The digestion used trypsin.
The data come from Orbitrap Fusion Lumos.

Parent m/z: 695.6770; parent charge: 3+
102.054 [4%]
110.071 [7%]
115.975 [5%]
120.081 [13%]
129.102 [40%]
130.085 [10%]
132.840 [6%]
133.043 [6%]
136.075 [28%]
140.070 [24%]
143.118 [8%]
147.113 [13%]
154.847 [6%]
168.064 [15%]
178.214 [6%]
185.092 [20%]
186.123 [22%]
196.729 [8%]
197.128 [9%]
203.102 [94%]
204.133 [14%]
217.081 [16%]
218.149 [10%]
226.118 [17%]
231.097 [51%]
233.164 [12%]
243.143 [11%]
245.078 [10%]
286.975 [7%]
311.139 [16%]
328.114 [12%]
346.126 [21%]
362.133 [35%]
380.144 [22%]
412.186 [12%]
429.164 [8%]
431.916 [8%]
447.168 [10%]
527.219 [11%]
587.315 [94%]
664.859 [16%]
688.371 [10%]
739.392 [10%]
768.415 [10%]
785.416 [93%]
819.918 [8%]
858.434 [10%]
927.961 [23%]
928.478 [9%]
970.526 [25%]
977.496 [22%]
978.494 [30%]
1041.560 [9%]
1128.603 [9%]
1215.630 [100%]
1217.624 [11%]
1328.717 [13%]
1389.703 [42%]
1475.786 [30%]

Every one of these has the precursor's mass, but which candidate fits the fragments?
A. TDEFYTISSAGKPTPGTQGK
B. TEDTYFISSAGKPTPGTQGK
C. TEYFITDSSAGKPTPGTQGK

Chosen: B (TEDTYFISSAGKPTPGTQGK).

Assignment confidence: 0.99
Peak annotations:
1215.630 y13
587.315 y6
203.102 a2
785.416 y8
231.097 b2
129.102 y1-H2O
362.133 internal DTY-H2O
1475.786 y15
136.075 immonium Y
970.526 y10
927.961 y18++
186.123 y2-H2O
380.144 internal DTY
346.126 b3
311.139 internal YF
664.859 y14++
217.081 internal DT
204.133 y2
147.113 y1
1328.717 y14
120.081 immonium F
412.186 internal TYF
328.114 b3-H2O
245.078 internal ED
447.168 b4
688.371 y7
130.085 y1-NH3
1041.560 y11
1128.603 y12
819.918 y16++
429.164 b4-H2O
102.054 immonium E